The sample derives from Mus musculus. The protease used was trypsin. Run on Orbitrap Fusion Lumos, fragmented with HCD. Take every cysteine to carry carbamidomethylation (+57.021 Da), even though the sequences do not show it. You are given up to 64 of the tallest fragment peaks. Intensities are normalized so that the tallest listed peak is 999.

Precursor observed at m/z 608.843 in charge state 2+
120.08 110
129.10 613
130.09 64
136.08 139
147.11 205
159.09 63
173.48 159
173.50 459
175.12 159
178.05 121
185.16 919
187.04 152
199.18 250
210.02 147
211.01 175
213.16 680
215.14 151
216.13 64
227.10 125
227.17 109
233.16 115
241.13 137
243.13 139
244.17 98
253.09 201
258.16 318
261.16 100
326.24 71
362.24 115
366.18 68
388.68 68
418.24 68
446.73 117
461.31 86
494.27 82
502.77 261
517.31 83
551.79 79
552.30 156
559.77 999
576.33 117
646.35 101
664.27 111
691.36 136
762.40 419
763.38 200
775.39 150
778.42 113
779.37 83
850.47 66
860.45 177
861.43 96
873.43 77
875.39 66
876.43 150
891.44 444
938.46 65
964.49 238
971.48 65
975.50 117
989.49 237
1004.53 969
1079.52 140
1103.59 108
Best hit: IVLEADDVSKK
Posterior probability: 99%
Calculated mass: 1215.6711 Da; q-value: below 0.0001; Stretches of unproven order: S9-K10
Ions assigned: 129.10 [y1-H2O+]; 130.09 [y1-NH3+]; 147.11 [y1+]; 185.16 [a2+]; 213.16 [b2+]; 326.24 [b3+]; 362.24 [y3+]; 461.31 [y4+]; 502.77 [y9++]; 552.30 [y10++]; 576.33 [y5+]; 691.36 [y6+]; 762.40 [y7+]; 873.43 [y8-H2O+]; 891.44 [y8+]; 1004.53 [y9+]; 1103.59 [y10+]